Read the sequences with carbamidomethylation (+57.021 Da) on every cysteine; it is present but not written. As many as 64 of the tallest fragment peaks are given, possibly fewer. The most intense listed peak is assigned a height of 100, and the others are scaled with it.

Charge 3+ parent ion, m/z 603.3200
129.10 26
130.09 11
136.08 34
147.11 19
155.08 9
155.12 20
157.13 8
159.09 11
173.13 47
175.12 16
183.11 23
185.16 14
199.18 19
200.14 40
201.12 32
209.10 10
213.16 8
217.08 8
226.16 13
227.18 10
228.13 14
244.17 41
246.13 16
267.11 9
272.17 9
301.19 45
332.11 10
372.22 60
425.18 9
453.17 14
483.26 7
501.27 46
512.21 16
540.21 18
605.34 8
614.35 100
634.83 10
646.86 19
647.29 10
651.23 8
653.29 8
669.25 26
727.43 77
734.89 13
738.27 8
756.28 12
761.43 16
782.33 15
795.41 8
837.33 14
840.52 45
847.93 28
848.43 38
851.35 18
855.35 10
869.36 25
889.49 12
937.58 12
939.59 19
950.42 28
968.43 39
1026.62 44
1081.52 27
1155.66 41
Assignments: {"y1": 147.11, "y2": 244.17, "y3": 301.19, "y4": 372.22, "y5": 501.27, "y6": 614.35, "y7": 727.43, "y8": 840.52, "y9": 939.59, "y10": 1026.62, "y11": 1155.66, "y12++": 646.86, "y16++": 847.93, "b2": 201.12, "b6": 653.29, "b7": 782.33, "b8": 869.36, "b9": 968.43, "b10": 1081.52, "y1-H2O": 129.10, "y1-NH3": 130.09, "y2-H2O": 226.16, "y5-H2O": 483.26, "y15-H2O++": 795.41, "b2-H2O": 183.11, "b8-H2O": 851.35, "b9-H2O": 950.42, "a2": 173.13, "int GP": 155.08, "int VL-CO": 185.16, "int LL-CO": 199.18, "int AH": 209.10, "int VL": 213.16, "int SE": 217.08, "int LL": 227.18, "int HE": 267.11, "int SED": 332.11, "int AHES": 425.18, "int EDAH": 453.17, "y16++ isotope": 848.43}
Leading candidate: LSEDAHESVLLLEAGPK
How sure: firm
PTMs: none
Formula: C79H130N20O28
Calculated mass: 1806.9363 Da
Mass error: +1.0 ppm
Backbone bonds with an ion: 14 of 16
Protein: Choline dehydrogenase (chdh, A0A8P4KQV1)
Residues: 89-105
Taxon: Dicentrarchus labrax
Neutral mass: 1806.938 Da
Stretches of unproven order: E3-A5

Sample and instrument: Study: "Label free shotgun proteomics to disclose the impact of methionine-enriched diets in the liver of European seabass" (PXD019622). The sample is from Dicentrarchus labrax. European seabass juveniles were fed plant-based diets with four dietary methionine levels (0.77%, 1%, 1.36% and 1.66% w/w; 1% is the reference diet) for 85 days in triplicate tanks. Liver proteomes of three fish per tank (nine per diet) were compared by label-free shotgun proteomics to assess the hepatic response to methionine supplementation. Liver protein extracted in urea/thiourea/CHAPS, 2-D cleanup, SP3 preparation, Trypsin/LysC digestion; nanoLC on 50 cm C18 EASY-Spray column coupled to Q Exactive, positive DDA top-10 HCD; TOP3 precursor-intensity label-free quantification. Proteins were subjected to digestion with trypsin. For these measurements the instrument was Q Exactive.